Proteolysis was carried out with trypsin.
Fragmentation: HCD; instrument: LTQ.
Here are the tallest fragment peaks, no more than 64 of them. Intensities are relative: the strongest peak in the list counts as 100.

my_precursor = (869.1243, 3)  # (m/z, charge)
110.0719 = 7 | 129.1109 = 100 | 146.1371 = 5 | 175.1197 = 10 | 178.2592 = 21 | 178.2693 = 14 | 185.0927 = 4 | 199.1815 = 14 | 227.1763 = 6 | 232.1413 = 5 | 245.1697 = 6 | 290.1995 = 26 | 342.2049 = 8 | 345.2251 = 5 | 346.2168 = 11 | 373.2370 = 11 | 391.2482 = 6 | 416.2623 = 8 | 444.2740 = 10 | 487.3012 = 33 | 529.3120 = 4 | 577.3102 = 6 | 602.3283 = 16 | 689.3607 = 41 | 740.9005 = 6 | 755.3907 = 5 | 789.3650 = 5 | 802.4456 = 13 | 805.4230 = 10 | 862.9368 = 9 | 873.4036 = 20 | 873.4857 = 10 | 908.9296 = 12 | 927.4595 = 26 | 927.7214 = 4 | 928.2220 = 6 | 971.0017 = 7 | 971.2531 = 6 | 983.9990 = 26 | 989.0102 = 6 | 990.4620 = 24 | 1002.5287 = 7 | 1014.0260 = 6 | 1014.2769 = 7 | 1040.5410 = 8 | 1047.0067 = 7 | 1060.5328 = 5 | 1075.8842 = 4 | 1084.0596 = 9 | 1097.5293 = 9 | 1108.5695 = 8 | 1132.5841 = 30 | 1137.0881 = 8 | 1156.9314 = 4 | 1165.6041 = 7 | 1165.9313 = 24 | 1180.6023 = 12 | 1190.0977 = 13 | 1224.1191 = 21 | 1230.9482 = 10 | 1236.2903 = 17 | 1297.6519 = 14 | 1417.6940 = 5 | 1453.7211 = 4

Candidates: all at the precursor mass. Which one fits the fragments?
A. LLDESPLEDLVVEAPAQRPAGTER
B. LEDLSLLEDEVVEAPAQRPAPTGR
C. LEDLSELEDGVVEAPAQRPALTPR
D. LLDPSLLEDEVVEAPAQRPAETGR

Pick D, LLDPSLLEDEVVEAPAQRPAETGR. A count of matched b and y ions gives 7 for A, 3 for B, 2 for C and 15 for D.

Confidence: confident
Explained peaks: 175.12 y(1), 199.18 a(2), 227.18 b(2), 232.14 y(2), 342.20 b(3), 577.31 y(11)(2+), 740.90 y(14)(2+), 755.39 y(21)(3+), 805.42 y(15)(2+), 862.94 y(16)(2+), 927.46 y(17)(2+), 984.00 y(18)(2+), 1040.54 y(19)(2+), 1084.06 y(20)(2+), 1132.58 y(21)(2+), 1137.09 b(21)(2+), 1190.10 y(22)(2+)